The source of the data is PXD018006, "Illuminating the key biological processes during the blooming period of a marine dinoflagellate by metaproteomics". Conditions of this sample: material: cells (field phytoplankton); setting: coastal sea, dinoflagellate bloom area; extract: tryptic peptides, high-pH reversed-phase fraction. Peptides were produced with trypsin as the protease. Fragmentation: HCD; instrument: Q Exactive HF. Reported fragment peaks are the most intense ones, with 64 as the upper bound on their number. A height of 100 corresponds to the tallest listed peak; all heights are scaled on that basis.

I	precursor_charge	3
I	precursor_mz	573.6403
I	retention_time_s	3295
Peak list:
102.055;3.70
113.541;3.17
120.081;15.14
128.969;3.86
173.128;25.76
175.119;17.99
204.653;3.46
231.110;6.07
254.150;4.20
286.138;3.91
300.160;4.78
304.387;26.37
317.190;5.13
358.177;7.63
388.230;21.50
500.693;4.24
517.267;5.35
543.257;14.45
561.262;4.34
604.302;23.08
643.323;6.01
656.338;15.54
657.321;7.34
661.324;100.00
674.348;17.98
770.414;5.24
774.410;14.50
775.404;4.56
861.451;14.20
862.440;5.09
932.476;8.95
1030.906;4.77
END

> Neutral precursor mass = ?
The expression (m/z − 1.00728) × 3 evaluates to 1717.899 Da.

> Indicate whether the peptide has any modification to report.
No modifications to list.

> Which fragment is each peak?
* 175.119 = y1
* 317.190 = y3
* 388.230 = y4
* 517.267 = y5
* 604.302 = y6
* 661.324 = y7
* 774.410 = y8
* 861.451 = y9
* 932.476 = y10
* 561.262 = b5
* 674.348 = b6
* 643.323 = y7-18
* 358.177 = b3-17
* 543.257 = b5-18
* 656.338 = b6-18
* 657.321 = b6-17
* 770.414 = b7-17
* 286.138 = int(VAD)
* 102.055 = Imm-E
* 120.081 = Imm-F

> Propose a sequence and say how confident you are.
#1 QFVADLLASLGSEAAAR (99%)